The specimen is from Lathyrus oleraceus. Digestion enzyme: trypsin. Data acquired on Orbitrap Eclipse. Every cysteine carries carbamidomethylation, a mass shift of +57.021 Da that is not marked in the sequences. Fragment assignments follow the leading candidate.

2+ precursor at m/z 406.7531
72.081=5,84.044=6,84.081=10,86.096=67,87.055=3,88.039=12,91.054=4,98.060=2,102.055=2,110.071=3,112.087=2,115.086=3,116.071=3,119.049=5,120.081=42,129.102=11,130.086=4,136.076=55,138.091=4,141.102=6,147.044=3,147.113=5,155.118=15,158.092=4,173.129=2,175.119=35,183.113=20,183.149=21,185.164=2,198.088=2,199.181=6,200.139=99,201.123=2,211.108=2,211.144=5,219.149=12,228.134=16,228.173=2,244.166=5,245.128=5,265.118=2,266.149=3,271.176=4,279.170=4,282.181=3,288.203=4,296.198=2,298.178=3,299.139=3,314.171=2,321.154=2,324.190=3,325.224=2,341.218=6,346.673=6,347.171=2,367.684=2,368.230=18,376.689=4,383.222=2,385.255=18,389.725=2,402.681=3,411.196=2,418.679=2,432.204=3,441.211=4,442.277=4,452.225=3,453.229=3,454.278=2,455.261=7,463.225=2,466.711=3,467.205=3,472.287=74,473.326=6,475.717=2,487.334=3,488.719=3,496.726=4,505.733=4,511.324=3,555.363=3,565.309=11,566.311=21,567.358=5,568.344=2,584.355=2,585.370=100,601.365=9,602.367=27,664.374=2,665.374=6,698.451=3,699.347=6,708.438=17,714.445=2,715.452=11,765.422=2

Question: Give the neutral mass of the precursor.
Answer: Neutral mass = 2 × (m/z − 1.00728) = 811.492 Da.

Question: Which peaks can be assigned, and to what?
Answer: 585.370: y5, 200.139: a2, 472.287: y4, 86.096: immonium L/I, 175.119: y1, 183.149: internal PL-CO, 183.113: internal IS-H2O, 368.230: y3-NH3, 385.255: y3, 228.134: b2, 455.261: y4-NH3, 341.218: b3, 211.144: internal PL, 567.358: y5-H2O, 158.092: y1-NH3, 271.176: y2-NH3, 288.203: y2, 87.055: a1, 698.451: y6, 324.190: b3-NH3, 298.178: internal ISP, 112.087: immonium R-NH3, 201.123: internal IS, 454.278: y4-H2O, 211.108: b2-NH3, 568.344: y5-NH3, 173.129: internal IS-CO

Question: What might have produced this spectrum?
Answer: NLISPLR
Assignment confidence: 99%
Next best: -